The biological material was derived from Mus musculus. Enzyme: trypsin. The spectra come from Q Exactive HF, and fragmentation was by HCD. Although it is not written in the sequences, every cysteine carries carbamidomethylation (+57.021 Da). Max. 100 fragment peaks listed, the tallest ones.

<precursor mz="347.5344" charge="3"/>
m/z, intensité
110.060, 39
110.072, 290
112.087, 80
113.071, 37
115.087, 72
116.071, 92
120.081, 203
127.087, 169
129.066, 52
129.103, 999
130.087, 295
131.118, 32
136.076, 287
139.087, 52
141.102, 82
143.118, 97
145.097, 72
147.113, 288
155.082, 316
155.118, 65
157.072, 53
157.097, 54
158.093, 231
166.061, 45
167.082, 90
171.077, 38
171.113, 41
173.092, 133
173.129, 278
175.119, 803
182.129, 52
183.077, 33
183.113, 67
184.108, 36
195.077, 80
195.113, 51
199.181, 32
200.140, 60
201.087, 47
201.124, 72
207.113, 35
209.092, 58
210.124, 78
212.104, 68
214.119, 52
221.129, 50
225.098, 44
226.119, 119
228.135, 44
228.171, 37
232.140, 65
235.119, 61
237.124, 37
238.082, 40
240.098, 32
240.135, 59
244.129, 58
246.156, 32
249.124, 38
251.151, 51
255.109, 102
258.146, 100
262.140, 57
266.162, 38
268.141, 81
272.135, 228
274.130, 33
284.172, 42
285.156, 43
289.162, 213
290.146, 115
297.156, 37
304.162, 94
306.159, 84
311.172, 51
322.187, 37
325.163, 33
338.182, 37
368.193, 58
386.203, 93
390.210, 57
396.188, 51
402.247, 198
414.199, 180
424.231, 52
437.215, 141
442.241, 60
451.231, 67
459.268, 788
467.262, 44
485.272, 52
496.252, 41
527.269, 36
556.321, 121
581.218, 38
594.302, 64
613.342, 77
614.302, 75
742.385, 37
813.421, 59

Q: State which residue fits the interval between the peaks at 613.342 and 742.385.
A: A difference of 129.043 is observed; it matches glutamate (E), residue mass 129.043.

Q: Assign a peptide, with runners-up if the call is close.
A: VKAEGPGLNR
Confidence: confident, 98%

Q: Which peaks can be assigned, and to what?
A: 175.119: y1 +R; 289.162: y2 +N; 402.247: y3 +L; 459.268: y4 +G; 556.321: y5 +P; 613.342: y6 +G; 742.385: y7 +E; 813.421: y8 +A; 228.171: b2 +VK; 485.272: b5 +AEG; 158.093: y1-NH3; 272.135: y2-NH3; 442.241: y4-NH3; 141.102: b3-H2O(2+); 467.262: b5-H2O; 311.172: b7-H2O(2+); 212.104: int(GPG); 285.156: int(GLN); 386.203: int(KAEG); 112.087: R-NH3 immonium

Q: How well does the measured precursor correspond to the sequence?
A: The error is +3.8 ppm relative to the theoretical m/z of 347.5331.

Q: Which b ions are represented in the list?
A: b2 and b5.

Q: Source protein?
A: Filamin-A (Flna, Q8BTM8), residues 875 to 884.

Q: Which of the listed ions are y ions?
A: y1, y2, y3, y4, y5, y6, y7 and y8.